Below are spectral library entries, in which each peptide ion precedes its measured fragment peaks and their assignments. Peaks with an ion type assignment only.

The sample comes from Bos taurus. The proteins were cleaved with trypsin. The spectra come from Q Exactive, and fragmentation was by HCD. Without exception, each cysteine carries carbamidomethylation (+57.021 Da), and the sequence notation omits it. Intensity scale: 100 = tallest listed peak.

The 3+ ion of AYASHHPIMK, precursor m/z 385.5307
147.113 / 29 "y1"
159.077 / 3 "internal-AS"
207.113 / 100 "a2"
211.144 / 8 "internal-PI"
225.098 / 8 "internal-SH"
235.106 / 18 "b2"
244.648 / 6 "y4^2"
260.142 / 6 "y2-H2O"
275.124 / 5 "internal-HH"
278.125 / 5 "internal-ASH-H2O"
278.153 / 26 "y2"
296.134 / 10 "internal-ASH"
381.707 / 27 "y6^2"
391.235 / 5 "y3"
425.224 / 19 "y7^2"
433.193 / 19 "internal-ASHH"
451.736 / 5 "y8-H2O^2"
460.742 / 34 "y8^2"
488.291 / 31 "y4"
542.269 / 12 "y9^2"
625.346 / 20 "y5"
762.405 / 7 "y6"
Assignment confidence: very high, 99%

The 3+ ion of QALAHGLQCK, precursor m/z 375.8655
147.113 / 50 "y1"
182.093 / 12 "b2-H2O"
183.076 / 10 "b2-NH3"
252.140 / 27 "b5-H2O^2"
266.125 / 14 "internal-AHG"
280.651 / 26 "b6-H2O^2"
295.177 / 13 "b3-H2O"
307.143 / 40 "y2"
366.215 / 39 "b4-H2O"
369.862 / 66 "precursor-H2O^3"
371.687 / 84 "y6^2"
401.222 / 19 "b8-H2O^2"
407.205 / 59 "y7^2"
418.175 / 21 "y3-NH3"
435.202 / 10 "y3"
463.746 / 27 "y8^2"
499.266 / 12 "y9^2"
548.287 / 12 "y4"
561.280 / 11 "b6-NH3"
605.309 / 100 "y5"
742.367 / 13 "y6"
Assignment confidence: very high, 99%

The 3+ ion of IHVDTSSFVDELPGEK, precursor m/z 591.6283
147.112 / 17 "y1"
251.151 / 15 "b2"
258.144 / 24 "y2-H2O"
284.125 / 11 "internal-PGE"
350.220 / 11 "b3"
412.217 / 11 "y4-H2O"
430.229 / 100 "y4"
543.309 / 22 "y5"
548.282 / 10 "b5-H2O"
645.823 / 10 "y12-H2O^2"
672.357 / 22 "y6"
722.351 / 48 "b7-H2O"
740.354 / 23 "b7"
787.383 / 83 "y7"
869.415 / 33 "b8-H2O"
886.450 / 24 "y8"
887.430 / 38 "b8"
Assignment confidence: very high, 99%

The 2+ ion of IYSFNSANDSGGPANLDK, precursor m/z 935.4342
147.113 / 44 "y1"
249.160 / 100 "a2"
262.139 / 33 "y2"
277.155 / 44 "b2"
346.178 / 35 "b3-H2O"
364.187 / 28 "b3"
375.223 / 31 "y3"
489.268 / 27 "y4"
560.303 / 54 "y5"
714.382 / 21 "y7"
771.400 / 60 "y8"
858.433 / 70 "y9"
973.462 / 35 "y10"
1087.505 / 76 "y11"
1158.543 / 59 "y12"
1245.583 / 66 "y13"
1359.611 / 61 "y14"
1506.685 / 22 "y15"
1593.729 / 41 "y16"
Assignment confidence: very high, 99%

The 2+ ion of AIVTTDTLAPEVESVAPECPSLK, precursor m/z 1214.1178
185.129 / 6 "b2"
284.197 / 4 "b3"
385.244 / 6 "b4"
417.197 / 3 "internal-VTTD"
444.283 / 11 "y4"
455.218 / 3 "internal-PEVE"
468.287 / 3 "b5-H2O"
601.323 / 4 "b6"
604.312 / 11 "y5"
641.319 / 3 "internal-PEVESV"
702.367 / 14 "b7"
797.438 / 13 "b8-H2O"
815.449 / 9 "b8"
830.409 / 54 "y7"
868.477 / 13 "b9-H2O"
886.490 / 14 "b9"
901.445 / 29 "y8"
1087.549 / 13 "y10"
1216.591 / 9 "y11"
1315.657 / 5 "y12"
1541.757 / 100 "y14"
1612.785 / 33 "y15"
Assignment confidence: very high, 99%